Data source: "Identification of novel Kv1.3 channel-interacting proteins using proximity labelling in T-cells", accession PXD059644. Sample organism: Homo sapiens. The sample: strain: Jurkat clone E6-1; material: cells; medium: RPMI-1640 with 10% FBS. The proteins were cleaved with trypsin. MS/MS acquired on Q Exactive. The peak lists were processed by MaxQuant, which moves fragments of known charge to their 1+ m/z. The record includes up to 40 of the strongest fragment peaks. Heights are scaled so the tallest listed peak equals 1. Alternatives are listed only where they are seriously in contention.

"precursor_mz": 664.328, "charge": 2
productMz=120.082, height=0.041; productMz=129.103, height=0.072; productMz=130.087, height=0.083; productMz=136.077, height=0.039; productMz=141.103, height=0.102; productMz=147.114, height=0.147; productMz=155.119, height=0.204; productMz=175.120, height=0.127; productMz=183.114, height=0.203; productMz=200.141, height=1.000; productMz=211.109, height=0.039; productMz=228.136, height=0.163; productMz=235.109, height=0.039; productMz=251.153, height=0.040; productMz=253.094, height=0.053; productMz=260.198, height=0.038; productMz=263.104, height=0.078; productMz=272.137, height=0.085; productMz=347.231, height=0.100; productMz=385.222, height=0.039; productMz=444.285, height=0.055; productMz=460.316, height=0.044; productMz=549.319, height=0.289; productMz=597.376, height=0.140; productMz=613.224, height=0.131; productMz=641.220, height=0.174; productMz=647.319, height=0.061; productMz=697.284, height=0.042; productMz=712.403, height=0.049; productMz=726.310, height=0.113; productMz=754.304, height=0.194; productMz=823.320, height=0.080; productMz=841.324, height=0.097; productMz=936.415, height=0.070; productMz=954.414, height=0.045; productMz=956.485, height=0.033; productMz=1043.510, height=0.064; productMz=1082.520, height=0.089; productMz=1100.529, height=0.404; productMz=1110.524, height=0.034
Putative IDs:
1. NIGSDEDHLSLK 99%
PTMs: none
Formula: C55H90N16O22
Explained intensity: 52%
Bond coverage: 8 of 11
Species: Homo sapiens
Measured neutral mass: 1326.641 Da
Residues whose order the peaks leave open: N1-I2, S4-E6
Matched peaks:
y1: 147.11
y2: 260.20
y3: 347.23
y4: 460.32
y5: 597.38
y6: 712.40
y9: 1043.51
y10: 1100.53
b2: 228.14
y1-18: 129.10
y1-17: 130.09
y10-18: 1082.52
b2-17: 211.11
a2: 200.14
int(HL): 251.15
int(DH): 253.09